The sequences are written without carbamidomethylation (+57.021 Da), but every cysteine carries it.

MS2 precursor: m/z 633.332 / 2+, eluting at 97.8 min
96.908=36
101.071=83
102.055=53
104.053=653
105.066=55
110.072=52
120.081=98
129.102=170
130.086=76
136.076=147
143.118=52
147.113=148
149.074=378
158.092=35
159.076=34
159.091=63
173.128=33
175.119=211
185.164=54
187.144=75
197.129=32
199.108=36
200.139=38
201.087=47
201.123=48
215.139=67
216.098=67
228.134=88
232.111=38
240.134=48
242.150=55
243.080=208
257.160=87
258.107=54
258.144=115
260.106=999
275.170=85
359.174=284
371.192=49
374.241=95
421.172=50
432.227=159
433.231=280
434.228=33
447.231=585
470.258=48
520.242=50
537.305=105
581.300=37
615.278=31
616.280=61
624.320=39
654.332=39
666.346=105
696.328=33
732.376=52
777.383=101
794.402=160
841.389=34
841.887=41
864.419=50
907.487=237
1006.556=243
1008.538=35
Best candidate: MQVIQEYVQK
Assignment confidence: very strong
Modified residues: none
Chemical formula: C56H92N14O17S
Calculated mass: 1264.6486 Da
Intensity explained: 61%
Bonds covered: 8 of 9
Neutral mass: 1264.649 Da
Order not shown by the fragments: M1-Q2
Peak labels: {"imm(Q)": 101.07, "imm(E)": 102.06, "imm(M)": 104.05, "y(1)-H2O": 129.10, "y(1)-NH3": 130.09, "imm(Y)": 136.08, "y(1)": 147.11, "internal QV-CO": 200.14, "internal QV": 228.13, "a(2)": 232.11, "internal IQ": 242.15, "b(2)-NH3": 243.08, "y(2)-H2O": 257.16, "internal QE": 258.11, "y(2)-NH3": 258.14, "b(2)": 260.11, "y(2)": 275.17, "b(3)": 359.17, "internal IQE": 371.19, "y(3)": 374.24, "internal QEY": 421.17, "internal VIQE": 470.26, "internal QEYV": 520.24, "y(4)": 537.31, "parent-H2O 2+": 624.32, "y(5)": 666.35, "y(6)-NH3": 777.38, "y(6)": 794.40, "y(7)": 907.49, "y(8)": 1006.56}

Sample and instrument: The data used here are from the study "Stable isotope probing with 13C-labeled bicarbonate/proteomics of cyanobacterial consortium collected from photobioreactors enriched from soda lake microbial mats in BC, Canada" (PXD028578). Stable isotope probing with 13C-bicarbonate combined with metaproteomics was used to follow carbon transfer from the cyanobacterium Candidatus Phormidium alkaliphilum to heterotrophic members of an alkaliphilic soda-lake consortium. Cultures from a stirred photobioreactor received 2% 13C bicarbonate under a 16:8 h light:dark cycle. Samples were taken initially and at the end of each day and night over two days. Experimental condition: organism: cyanobacterial consortium (Candidatus Phormidium alkaliphilum with heterotrophic bacteria); material: cell pellet; treatment: 13C-bicarbonate (2% 13C); setting: stirred photobioreactor, 16:8 h light:dark. Enzymatic digestion was performed using trypsin. Fragmentation by HCD; spectra measured on Q Exactive.